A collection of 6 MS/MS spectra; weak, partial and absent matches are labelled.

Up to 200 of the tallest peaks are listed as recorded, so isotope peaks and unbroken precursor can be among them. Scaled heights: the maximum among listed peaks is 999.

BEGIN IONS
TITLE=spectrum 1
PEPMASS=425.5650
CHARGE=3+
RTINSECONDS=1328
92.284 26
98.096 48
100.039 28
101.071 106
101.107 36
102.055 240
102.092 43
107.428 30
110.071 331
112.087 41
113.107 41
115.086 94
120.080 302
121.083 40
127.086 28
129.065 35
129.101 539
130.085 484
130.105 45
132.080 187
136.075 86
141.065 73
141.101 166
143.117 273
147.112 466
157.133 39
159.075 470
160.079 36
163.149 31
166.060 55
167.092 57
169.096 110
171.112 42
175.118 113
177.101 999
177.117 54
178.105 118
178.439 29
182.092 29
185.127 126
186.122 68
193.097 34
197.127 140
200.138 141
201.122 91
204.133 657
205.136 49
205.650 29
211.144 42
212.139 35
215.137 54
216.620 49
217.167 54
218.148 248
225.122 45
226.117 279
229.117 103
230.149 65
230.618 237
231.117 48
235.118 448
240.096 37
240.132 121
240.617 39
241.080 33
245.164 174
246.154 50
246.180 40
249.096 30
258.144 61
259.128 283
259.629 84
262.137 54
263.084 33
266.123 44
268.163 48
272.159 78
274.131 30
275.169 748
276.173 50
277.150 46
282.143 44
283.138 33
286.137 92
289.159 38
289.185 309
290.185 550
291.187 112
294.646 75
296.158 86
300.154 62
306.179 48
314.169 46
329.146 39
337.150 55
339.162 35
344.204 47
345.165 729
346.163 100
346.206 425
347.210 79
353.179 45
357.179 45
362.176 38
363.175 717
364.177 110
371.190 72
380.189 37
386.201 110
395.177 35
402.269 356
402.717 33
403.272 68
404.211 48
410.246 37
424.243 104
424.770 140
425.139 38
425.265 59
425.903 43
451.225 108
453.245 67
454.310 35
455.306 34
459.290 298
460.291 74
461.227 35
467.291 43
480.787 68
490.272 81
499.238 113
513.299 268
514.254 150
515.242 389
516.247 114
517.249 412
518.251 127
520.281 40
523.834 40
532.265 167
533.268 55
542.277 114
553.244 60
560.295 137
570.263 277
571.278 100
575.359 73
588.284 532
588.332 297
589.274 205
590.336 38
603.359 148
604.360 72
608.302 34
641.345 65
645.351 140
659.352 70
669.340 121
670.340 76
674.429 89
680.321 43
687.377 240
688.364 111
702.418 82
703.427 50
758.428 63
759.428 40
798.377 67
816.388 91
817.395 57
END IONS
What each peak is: no ion series assigned
Peptide call: not identified

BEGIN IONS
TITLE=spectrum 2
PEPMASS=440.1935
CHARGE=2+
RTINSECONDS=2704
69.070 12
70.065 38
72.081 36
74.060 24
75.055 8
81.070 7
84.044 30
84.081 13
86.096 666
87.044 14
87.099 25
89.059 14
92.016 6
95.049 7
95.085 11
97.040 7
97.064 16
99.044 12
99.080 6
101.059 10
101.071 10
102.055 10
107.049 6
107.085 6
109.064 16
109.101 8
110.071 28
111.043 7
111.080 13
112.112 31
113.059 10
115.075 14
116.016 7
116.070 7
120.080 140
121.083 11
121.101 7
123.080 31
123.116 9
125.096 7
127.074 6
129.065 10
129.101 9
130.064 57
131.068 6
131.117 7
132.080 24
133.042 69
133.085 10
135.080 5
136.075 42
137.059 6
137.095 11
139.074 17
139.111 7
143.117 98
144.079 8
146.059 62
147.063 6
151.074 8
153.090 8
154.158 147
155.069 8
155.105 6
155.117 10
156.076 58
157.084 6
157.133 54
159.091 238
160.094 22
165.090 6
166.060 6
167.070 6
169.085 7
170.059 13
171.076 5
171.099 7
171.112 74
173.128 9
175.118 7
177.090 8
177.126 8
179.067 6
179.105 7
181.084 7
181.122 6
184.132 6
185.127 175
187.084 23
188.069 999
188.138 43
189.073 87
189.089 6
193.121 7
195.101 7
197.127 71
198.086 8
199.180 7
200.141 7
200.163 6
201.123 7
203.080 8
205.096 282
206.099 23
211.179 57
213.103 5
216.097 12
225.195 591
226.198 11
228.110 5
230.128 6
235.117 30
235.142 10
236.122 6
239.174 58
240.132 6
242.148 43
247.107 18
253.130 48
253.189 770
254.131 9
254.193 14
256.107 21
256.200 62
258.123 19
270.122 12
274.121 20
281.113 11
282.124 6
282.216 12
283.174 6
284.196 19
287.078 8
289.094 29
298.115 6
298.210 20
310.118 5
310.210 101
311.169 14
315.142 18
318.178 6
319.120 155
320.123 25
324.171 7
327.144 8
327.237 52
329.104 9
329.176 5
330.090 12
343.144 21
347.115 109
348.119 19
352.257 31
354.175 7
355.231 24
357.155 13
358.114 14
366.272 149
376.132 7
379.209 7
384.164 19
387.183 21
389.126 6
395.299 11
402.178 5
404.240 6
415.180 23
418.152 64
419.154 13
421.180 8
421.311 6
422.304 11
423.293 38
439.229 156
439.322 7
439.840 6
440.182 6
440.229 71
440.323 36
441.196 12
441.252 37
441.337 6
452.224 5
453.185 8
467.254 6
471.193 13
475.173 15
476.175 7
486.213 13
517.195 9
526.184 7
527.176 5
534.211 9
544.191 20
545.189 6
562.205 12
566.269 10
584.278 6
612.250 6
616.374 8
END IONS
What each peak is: 86.096 immonium L/I; 87.099 immonium L/I isotope; 133.042 a1; 159.091 immonium W; 160.094 immonium W isotope; 187.084 y1-H2O; 198.086 internal AGS-H2O; 205.096 y1; 206.099 y1 isotope; 216.097 internal AGS; 315.142 internal WAG; 318.178 y2; 319.120 a2; 320.123 a2 isotope; 329.104 b2-H2O; 347.115 b2; 348.119 b2 isotope; 402.178 internal WAGS; 418.152 b3; 419.154 b3 isotope; 475.173 b4; 476.175 b4 isotope; 534.211 a5; 544.191 b5-H2O; 562.205 b5
Peptide call: C[Carbamidomethyl]WAGSLW
ID confidence: low

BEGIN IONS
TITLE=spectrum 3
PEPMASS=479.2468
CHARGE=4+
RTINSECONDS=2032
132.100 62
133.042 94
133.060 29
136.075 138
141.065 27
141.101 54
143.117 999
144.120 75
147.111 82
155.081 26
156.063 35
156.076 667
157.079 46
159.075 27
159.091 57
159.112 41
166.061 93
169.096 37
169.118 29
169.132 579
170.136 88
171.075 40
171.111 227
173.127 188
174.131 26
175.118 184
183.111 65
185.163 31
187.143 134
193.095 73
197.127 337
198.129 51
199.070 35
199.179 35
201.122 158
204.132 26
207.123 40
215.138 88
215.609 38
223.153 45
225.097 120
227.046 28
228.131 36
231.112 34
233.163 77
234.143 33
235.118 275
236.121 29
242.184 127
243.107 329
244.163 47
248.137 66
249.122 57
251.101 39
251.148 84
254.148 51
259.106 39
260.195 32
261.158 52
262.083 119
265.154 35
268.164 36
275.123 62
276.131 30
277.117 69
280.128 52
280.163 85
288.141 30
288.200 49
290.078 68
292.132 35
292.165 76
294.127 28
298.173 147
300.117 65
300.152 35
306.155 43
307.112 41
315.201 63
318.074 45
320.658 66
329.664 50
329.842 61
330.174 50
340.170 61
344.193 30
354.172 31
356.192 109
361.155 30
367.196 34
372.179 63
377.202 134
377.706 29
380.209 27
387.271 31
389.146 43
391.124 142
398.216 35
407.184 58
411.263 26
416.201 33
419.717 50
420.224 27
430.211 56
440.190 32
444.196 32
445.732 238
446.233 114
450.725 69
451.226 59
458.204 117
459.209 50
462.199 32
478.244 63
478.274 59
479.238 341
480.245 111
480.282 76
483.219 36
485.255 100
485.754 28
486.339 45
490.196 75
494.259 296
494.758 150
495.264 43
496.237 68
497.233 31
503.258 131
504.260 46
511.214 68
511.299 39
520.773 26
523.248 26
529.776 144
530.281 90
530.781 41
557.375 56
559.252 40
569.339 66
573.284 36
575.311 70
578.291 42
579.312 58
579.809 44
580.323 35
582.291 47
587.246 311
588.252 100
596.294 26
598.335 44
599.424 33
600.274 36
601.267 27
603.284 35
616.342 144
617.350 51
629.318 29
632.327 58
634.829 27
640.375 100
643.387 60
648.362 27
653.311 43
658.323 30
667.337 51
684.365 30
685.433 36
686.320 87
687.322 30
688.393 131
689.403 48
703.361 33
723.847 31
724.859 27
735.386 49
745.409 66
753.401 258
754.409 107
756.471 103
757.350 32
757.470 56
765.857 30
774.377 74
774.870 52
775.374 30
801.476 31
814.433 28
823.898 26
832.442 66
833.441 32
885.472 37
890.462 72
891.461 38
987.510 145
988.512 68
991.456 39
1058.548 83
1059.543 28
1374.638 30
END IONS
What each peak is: 133.042 immonium C(cam); 143.117 a2; 144.120 a2 isotope; 156.076 y1; 157.079 y1 isotope; 171.111 b2; 225.097 y2-H2O; 243.107 y2; 268.164 b3; 280.163 internal PVT-H2O; 298.173 internal PVT; 300.152 internal EVA; 306.155 internal APH; 329.842 y8 3+; 330.174 y8 3+ isotope; 356.192 y3; 377.202 y6 2+; 377.706 y6 2+ isotope; 389.146 internal C[Carbamidomethyl]EV; 391.124 internal TC[Carbamidomethyl]E; 398.216 internal HLF; 445.732 y7 2+; 446.233 y7 2+ isotope; 458.204 internal PVTC[Carbamidomethyl]; 459.209 internal PVTC[Carbamidomethyl] isotope; 490.196 internal VTC[Carbamidomethyl]E; 494.259 y8 2+; 494.758 y8 2+ isotope; 495.264 y8 2+ 2nd isotope; 503.258 y4; 504.260 y4 isotope; 511.299 internal HLFL; 520.773 y9-H2O 2+; 529.776 y9 2+; 530.281 y9 2+ isotope; 530.781 y9 2+ 2nd isotope; 579.312 y10 2+; 579.809 y10 2+ isotope; 587.246 internal PVTC[Carbamidomethyl]E; 588.252 internal PVTC[Carbamidomethyl]E isotope; 598.335 y5-H2O; 616.342 y5; 617.350 y5 isotope; 632.327 internal PHHLF; 634.829 y11-H2O 2+; 723.847 y12 2+; 735.386 y6-H2O; 745.409 internal PHHLFL; 753.401 y6; 754.409 y6 isotope; 757.350 b7; 774.377 y13 2+; 823.898 y14 2+; 890.462 y7; 891.461 y7 isotope; 987.510 y8; 988.512 y8 isotope; 1058.548 y9; 1059.543 y9 isotope
Peptide call: GLPVTC[Carbamidomethyl]EVAPHHLFLSH
ID confidence: very high
Precursor error: -1.9 ppm; Bond coverage: 14 of 16; From protein: Multifunctional protein CAD (CAD, P27708); Residues: 1631-1647; Taxon: Homo sapiens; Order not fixed by the main ion series: G1-L2, C6-E7

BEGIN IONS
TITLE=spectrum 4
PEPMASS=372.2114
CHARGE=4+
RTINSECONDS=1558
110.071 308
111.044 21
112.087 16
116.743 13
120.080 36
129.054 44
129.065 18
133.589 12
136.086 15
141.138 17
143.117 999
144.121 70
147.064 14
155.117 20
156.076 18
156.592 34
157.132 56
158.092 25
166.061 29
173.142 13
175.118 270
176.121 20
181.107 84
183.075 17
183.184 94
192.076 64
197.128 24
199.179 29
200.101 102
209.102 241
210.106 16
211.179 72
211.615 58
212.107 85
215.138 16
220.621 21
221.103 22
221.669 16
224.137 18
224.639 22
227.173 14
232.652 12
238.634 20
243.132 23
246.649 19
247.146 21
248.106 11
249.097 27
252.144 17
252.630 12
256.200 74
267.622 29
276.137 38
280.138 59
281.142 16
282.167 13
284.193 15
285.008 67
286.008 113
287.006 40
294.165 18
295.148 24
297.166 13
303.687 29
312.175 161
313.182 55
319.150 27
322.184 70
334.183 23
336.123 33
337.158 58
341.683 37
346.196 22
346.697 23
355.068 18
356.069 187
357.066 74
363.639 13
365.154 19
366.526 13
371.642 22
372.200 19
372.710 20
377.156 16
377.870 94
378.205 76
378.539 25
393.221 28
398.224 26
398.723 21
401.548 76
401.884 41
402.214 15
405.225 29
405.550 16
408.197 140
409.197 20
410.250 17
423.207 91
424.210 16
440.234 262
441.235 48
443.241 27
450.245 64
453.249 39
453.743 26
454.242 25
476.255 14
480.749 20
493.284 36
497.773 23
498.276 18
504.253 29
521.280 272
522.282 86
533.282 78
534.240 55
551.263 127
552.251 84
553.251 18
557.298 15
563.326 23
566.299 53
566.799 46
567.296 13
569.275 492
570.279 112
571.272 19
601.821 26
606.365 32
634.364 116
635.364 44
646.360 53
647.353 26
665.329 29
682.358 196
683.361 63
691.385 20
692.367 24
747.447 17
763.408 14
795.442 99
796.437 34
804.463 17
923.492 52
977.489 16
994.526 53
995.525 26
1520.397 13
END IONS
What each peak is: 110.071 immonium H; 112.087 immonium R-NH3; 143.117 a1; 144.121 a1 isotope; 156.592 y2 2+; 158.092 y1-NH3; 175.118 y1; 176.121 y1 isotope; 181.107 internal AH-CO; 199.179 internal LL-CO; 200.101 internal AQ; 209.102 internal AH; 210.106 internal AH isotope; 212.107 y3-NH3 2+; 215.138 internal LE-CO; 220.621 y3 2+; 227.173 internal LL; 243.132 internal LE; 246.649 b4 2+; 256.200 a2; 276.137 y4-H2O 2+; 280.138 internal AHA; 281.142 internal AHA isotope; 282.167 b5 2+; 284.193 b2; 294.165 y2-H2O; 295.148 y2-NH3; 312.175 y2; 313.182 internal AQL; 322.184 internal IAH; 337.158 internal HAQ; 341.683 y5 2+; 346.196 b6 2+; 377.870 y9 3+; 378.205 y9 3+ isotope; 378.539 y9 3+ 2nd isotope; 393.221 internal IAHA; 398.224 y6 2+; 398.723 y6 2+ isotope; 401.548 y10 3+; 401.884 y10 3+ isotope; 408.197 internal AHAQ; 409.197 internal AHAQ isotope; 423.207 y3-NH3; 424.210 y3-NH3 isotope; 440.234 y3; 441.235 y3 isotope; 450.245 internal HAQL; 453.249 y7-H2O 2+; 453.743 y7-NH3 2+; 454.242 y7-NH3 2+ isotope; 497.773 y8 2+; 498.276 y8 2+ isotope; 551.263 y4-H2O; 552.251 y4-NH3; 553.251 y4-NH3 isotope; 557.298 y9-H2O 2+; 563.326 b5; 566.299 y9 2+; 566.799 y9 2+ isotope; 567.296 y9 2+ 2nd isotope; 569.275 y4; 570.279 y4 isotope; 601.821 y10 2+; 647.353 b11-H2O 2+; 665.329 y5-NH3; 682.358 y5; 683.361 y5 isotope; 691.385 b6; 795.442 y6; 804.463 b7; 923.492 y7
Peptide call: [Carbamidomethyl]-IIAHAQLLEQHR
ID confidence: moderate

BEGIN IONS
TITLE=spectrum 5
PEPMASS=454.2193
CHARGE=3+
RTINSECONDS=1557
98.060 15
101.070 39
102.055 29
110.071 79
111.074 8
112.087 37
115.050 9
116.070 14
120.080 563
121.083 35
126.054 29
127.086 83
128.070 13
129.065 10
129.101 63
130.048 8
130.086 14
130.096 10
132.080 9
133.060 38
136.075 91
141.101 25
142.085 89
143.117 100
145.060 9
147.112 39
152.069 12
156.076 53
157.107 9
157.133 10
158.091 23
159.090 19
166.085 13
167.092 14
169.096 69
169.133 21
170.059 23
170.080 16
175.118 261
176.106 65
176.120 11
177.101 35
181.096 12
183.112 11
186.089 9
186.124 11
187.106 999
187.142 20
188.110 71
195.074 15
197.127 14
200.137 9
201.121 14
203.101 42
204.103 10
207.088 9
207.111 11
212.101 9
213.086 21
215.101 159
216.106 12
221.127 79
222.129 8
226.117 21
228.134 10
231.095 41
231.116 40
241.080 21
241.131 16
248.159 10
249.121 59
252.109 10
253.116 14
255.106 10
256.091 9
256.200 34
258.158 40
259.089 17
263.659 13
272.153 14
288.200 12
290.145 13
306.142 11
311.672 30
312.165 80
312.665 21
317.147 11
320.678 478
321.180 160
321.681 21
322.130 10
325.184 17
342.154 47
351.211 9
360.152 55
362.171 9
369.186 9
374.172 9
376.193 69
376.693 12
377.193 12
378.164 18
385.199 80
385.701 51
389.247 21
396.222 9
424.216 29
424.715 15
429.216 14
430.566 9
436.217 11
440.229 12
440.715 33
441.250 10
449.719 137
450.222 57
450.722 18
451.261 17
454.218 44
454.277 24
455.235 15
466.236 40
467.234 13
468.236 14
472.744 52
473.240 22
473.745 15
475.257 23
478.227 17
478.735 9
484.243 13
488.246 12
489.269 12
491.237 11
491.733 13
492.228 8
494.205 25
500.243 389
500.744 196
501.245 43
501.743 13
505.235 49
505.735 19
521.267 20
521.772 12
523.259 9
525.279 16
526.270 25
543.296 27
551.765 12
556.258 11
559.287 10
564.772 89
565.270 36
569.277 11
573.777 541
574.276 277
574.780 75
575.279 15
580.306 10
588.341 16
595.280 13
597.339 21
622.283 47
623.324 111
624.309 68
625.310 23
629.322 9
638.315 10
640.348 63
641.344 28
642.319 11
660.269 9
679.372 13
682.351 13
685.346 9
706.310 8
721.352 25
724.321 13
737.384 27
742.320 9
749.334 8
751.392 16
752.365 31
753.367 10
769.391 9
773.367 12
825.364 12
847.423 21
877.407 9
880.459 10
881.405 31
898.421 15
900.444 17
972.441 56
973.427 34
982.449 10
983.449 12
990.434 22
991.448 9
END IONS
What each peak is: 102.055 immonium E; 112.087 immonium R-NH3; 120.080 immonium F; 121.083 immonium F isotope; 157.107 y1-H2O; 158.091 y1-NH3; 175.118 y1; 176.120 y1 isotope; 187.106 a2; 188.110 a2 isotope; 203.101 internal TE-CO; 204.103 internal TE-CO isotope; 213.086 internal TE-H2O; 215.101 b2; 216.106 b2 isotope; 221.127 internal FT-CO; 222.129 internal FT-CO isotope; 231.095 internal TE; 241.080 internal EE-H2O; 249.121 internal FT; 259.089 internal EE; 272.153 y4 2+; 290.145 y2; 311.672 y5-H2O 2+; 312.165 y5-NH3 2+; 312.665 y5-NH3 2+ isotope; 320.678 y5 2+; 321.180 y5 2+ isotope; 321.681 y5 2+ 2nd isotope; 351.211 internal PPR; 360.152 internal FTE-H2O; 362.171 b3; 369.186 internal PRD; 376.193 y6-H2O 2+; 376.693 y6-H2O 2+ isotope; 377.193 y6-H2O 2+ 2nd isotope; 378.164 internal FTE; 385.199 y6 2+; 385.701 y6 2+ isotope; 429.216 y3-NH3; 440.715 y7-H2O 2+; 449.719 y7 2+; 450.222 y7 2+ isotope; 450.722 y7 2+ 2nd isotope; 454.218 parent 3+; 466.236 internal PPRD; 491.237 y8-H2O 2+; 491.733 y8-NH3 2+; 500.243 y8 2+; 500.744 y8 2+ isotope; 501.245 y8 2+ 2nd isotope; 501.743 y8 2+ 3rd isotope; 526.270 y4-NH3; 543.296 y4; 564.772 y9-H2O 2+; 565.270 y9-H2O 2+ isotope; 573.777 y9 2+; 574.276 y9 2+ isotope; 574.780 y9 2+ 2nd isotope; 575.279 y9 2+ 3rd isotope; 623.324 y5-NH3; 640.348 y5; 752.365 y6-NH3; 753.367 y6-NH3 isotope; 769.391 y6; 881.405 y7-NH3; 982.449 y8-NH3; 983.449 y8-NH3 isotope
Peptide call: DVFTEEPPRDR
ID confidence: very high
Precursor error: -4.3 ppm; Bond coverage: 8 of 10; From protein: D-3-phosphoglycerate dehydrogenase (PHGDH, O43175); Residues: 260-270; Taxon: Homo sapiens; Order not fixed by the main ion series: D1-V2, P8-R9

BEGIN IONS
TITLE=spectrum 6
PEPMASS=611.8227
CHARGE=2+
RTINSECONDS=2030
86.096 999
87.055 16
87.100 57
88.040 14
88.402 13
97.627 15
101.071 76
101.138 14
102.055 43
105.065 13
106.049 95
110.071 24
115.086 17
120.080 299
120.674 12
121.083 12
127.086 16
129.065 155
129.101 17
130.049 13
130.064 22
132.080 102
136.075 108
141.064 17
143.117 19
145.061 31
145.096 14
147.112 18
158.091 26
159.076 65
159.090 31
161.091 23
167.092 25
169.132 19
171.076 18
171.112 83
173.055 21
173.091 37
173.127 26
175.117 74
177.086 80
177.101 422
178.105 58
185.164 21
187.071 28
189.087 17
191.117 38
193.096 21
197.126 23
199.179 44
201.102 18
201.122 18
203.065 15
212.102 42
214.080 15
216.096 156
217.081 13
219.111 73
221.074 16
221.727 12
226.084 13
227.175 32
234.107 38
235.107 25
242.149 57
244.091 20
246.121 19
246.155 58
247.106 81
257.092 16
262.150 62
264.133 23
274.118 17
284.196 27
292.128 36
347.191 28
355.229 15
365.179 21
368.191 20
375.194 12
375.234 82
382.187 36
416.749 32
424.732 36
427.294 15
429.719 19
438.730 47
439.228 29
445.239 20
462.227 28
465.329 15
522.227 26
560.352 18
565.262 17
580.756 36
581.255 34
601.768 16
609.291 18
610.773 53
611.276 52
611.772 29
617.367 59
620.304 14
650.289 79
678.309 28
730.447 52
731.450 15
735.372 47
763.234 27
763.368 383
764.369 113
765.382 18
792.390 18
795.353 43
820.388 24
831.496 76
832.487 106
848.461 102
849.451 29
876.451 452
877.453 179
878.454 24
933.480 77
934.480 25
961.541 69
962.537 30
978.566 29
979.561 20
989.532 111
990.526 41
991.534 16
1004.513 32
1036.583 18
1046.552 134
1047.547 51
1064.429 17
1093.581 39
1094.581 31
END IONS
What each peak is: 86.096 immonium L/I; 87.100 immonium L/I isotope; 88.040 y1-H2O; 101.071 internal GA-CO; 106.049 y1; 129.065 internal GA; 136.075 immonium Y; 143.117 internal LG-CO; 145.061 internal DG-CO; 159.076 y2-H2O; 171.112 internal LG; 173.055 internal DG; 177.086 y2; 199.179 internal LL-CO; 203.065 internal SD; 216.096 y3-H2O; 227.175 internal LL; 234.107 y3; 242.149 internal GAL; 244.091 internal DGA; 284.196 internal LLG; 347.191 y4; 355.229 internal GALL; 382.187 b7 2+; 438.730 b8 2+; 439.228 b8 2+ isotope; 522.227 b4; 650.289 b6; 735.372 a7; 763.368 b7; 764.369 b7 isotope; 848.461 a8; 876.451 b8; 877.453 b8 isotope; 878.454 b8 2nd isotope; 961.541 a9; 962.537 a9 isotope; 989.532 b9; 1046.552 b10; 1047.547 b10 isotope
Peptide call: YRSDGALLLGAS
ID confidence: very high
Precursor error: -3.7 ppm; Bond coverage: 7 of 11; From protein: Methylosome protein WDR77 (WDR77, Q9BQA1); Residues: 36-47; Taxon: Homo sapiens; Order not fixed by the main ion series: Y1-D4, G5-A6

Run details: Sample from Homo sapiens. Conditions of this sample: strain: HepG2; material: cell lysate; genotype: stable expression of FLAG-tagged CAD; treatment: pull-down with bait FLAG-CAD; extract: anti-FLAG M2 affinity purification, on-bead tryptic digest. The digestion used trypsin. Precursors were fragmented using HCD; instrument: Q Exactive.